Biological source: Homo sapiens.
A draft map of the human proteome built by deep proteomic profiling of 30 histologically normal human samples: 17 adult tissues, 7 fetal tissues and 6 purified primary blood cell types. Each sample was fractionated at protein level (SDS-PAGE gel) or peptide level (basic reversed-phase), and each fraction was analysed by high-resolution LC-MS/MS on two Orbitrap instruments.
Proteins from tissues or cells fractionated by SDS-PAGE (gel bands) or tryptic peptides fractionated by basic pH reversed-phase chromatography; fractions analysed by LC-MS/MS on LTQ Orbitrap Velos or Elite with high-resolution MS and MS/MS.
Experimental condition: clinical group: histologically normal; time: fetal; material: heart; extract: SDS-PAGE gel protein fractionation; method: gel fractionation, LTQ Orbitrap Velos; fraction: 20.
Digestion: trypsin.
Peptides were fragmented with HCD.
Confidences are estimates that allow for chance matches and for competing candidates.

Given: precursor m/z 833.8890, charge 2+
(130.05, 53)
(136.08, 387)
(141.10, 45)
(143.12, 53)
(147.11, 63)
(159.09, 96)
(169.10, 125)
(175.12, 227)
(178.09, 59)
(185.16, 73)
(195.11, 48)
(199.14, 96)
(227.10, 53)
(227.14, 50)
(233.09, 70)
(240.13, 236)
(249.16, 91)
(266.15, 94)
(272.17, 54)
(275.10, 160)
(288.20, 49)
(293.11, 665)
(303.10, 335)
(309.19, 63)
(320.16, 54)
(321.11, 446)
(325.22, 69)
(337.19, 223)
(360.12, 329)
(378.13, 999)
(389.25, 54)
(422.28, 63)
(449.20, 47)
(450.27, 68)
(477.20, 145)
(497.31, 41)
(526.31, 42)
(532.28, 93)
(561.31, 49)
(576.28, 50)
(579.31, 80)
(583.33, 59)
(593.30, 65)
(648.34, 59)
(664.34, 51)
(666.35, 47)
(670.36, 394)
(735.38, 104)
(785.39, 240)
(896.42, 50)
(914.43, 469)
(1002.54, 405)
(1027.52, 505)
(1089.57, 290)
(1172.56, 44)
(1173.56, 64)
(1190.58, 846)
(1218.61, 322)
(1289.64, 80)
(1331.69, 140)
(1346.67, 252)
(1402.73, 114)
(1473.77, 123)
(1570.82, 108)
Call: (+42.01)-DYGVYLEDSGHTLR
How sure: 99%
Formula: C73H107N19O26 | Calculated mass: 1665.7635 Da | Precursor mass error: -0.0 ppm | Share of listed intensity explained: 63% | Cleavages seen: 12 of 13 | Protein match: Peroxiredoxin-4 (PRDX4, Q13162) | Position in protein: 187-200 | Neutral mass: 1665.763 Da
Fragment annotation:
(130.05, 53) a1
(136.08, 387) imm. Y
(141.10, 45) unknown
(143.12, 53) unknown
(147.11, 63) unknown
(159.09, 96) unknown
(169.10, 125) unknown
(175.12, 227) y1
(178.09, 59) unknown
(185.16, 73) unknown
(195.11, 48) unknown
(199.14, 96) unknown
(227.10, 53) unknown
(227.14, 50) unknown
(233.09, 70) unknown
(240.13, 236) unknown
(249.16, 91) unknown
(266.15, 94) unknown
(272.17, 54) unknown
(275.10, 160) unknown
(288.20, 49) y2
(293.11, 665) a2
(303.10, 335) b2-H2O
(309.19, 63) unknown
(320.16, 54) YGV internal
(321.11, 446) b2
(325.22, 69) unknown
(337.19, 223) unknown
(360.12, 329) b3-H2O
(378.13, 999) b3
(389.25, 54) y3
(422.28, 63) unknown
(449.20, 47) y8-NH3(2+)
(450.27, 68) unknown
(477.20, 145) b4
(497.31, 41) unknown
(526.31, 42) y4
(532.28, 93) unknown
(561.31, 49) unknown
(576.28, 50) unknown
(579.31, 80) unknown
(583.33, 59) y5
(593.30, 65) unknown
(648.34, 59) unknown
(664.34, 51) unknown
(666.35, 47) unknown
(670.36, 394) y6
(735.38, 104) unknown
(785.39, 240) y7
(896.42, 50) y8-H2O
(914.43, 469) y8
(1002.54, 405) unknown
(1027.52, 505) y9
(1089.57, 290) unknown
(1172.56, 44) y10-H2O
(1173.56, 64) y10-NH3
(1190.58, 846) y10
(1218.61, 322) unknown
(1289.64, 80) y11
(1331.69, 140) unknown
(1346.67, 252) y12
(1402.73, 114) unknown
(1473.77, 123) unknown
(1570.82, 108) unknown